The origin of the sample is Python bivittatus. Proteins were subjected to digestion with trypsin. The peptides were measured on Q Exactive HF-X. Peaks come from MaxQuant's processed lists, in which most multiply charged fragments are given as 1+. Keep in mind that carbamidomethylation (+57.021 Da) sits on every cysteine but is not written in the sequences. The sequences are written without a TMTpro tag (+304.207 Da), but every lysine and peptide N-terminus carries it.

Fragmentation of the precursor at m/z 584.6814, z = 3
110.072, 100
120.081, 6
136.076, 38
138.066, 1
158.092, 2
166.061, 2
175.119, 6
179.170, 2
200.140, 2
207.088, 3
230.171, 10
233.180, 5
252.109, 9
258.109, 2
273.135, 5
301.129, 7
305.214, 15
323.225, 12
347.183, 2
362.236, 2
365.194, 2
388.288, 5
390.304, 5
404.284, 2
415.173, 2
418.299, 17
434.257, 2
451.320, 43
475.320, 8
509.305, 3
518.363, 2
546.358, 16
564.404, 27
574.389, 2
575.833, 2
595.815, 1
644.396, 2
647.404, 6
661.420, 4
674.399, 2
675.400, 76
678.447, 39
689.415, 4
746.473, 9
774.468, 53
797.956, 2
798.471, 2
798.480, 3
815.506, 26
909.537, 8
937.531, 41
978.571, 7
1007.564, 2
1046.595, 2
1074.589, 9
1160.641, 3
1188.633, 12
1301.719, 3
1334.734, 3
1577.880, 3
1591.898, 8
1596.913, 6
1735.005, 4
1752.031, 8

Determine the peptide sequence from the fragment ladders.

The precursor sits at m/z 584.6814 with charge 3+, so the neutral mass is 1751.022 Da.

y series (read from the C-terminus; start 19.018, water plus a proton):
y1 451.320: +432.302 = K(+304.21)
y2 564.404: +113.084 = L/I
y3 678.447: +114.043 = N
y4 815.506: +137.059 = H
y5 978.571: +163.065 = Y
y(n) 1334.734: +356.163 = residues not identified by this step
Spacing between the final y ion and MH+: 417.30 = L/I with the terminal +304.21

Take a proton (1.007) as the start and read the b series from the N-terminus:
b1 418.299: +417.292 = L/I with the terminal +304.21
b2 475.320: +57.021 = G
b3 546.358: +71.038 = A
b4 675.400: +129.042 = E
b5 774.468: +99.068 = V
b6 937.531: +163.063 = Y
b7 1074.589: +137.058 = H
b8 1188.633: +114.044 = N
b9 1301.719: +113.086 = L/I
(MH+ - H2O) less the final b ion: 432.30 = K(+304.21)

The peptide IGAEVYHNLK is the match, with a theoretical mass of 1751.023 Da. Telling L from I takes more than these masses.

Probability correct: 0.99
Fragment matches:
451.32	y1
564.40	y2
678.45	y3
815.51	y4
978.57	y5
1334.73	y9
418.30	b1
475.32	b2
546.36	b3
675.40	b4
774.47	b5
937.53	b6
1074.59	b7
1188.63	b8
1301.72	b9
661.42	y3-NH3
798.48	y4-NH3
390.30	a1
518.36	a3
647.40	a4
746.47	a5
909.54	a6
1046.60	a7
1160.64	a8
1752.03	prec
252.11	internal-HN
258.11	internal-GAE
273.14	internal-YH-CO
301.13	internal-YH
365.19	internal-HNL
415.17	internal-YHN
110.07	imm. H
136.08	imm. Y
305.21	whole tag